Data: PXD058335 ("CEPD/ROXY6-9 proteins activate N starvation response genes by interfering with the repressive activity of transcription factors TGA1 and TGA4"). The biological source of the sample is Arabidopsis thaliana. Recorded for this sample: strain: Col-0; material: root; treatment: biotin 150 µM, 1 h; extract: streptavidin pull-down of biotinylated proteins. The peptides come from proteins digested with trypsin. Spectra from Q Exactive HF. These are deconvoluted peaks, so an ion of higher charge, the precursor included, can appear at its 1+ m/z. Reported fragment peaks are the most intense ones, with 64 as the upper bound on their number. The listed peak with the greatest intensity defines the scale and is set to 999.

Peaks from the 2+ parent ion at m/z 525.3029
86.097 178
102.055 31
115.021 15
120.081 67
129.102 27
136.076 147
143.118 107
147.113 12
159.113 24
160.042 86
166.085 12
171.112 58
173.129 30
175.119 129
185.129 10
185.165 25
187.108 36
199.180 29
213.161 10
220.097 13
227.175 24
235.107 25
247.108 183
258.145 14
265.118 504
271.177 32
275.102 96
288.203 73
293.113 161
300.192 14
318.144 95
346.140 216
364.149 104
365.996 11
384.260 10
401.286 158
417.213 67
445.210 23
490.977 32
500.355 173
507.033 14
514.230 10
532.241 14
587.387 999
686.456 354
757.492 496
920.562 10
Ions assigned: 175.119 [y1] | 288.203 [y2] | 401.286 [y3] | 500.355 [y4] | 587.387 [y5] | 686.456 [y6] | 757.492 [y7] | 920.562 [y8] | 293.113 [b2] | 364.149 [b3] | 271.177 [y2-17] | 384.260 [y3-17] | 275.102 [b2-18] | 346.140 [b3-18] | 445.210 [b4-18] | 532.241 [b5-18] | 102.055 [a1] | 265.118 [a2] | 143.118 [internal AV-28] | 159.113 [internal VS-28] | 171.112 [internal AV] | 185.165 [internal VL-28] | 187.108 [internal VS] | 199.180 [internal LL-28] | 213.161 [internal VL] | 227.175 [internal LL] | 235.107 [internal YA] | 258.145 [internal AVS] | 300.192 [internal SVL] | 86.097 [L/I immonium] | 136.076 [Y immonium]
Leading candidate: EYAVSVLLR - 0.99
Molecular formula: C48H80N12O14
Theoretical neutral mass: 1048.5917 Da
Mass error: -0.4 ppm
Source protein: Albumin (ALB, P02769)
Protein positions: 363-371
Species: Bos taurus
Residues the ladder does not order: none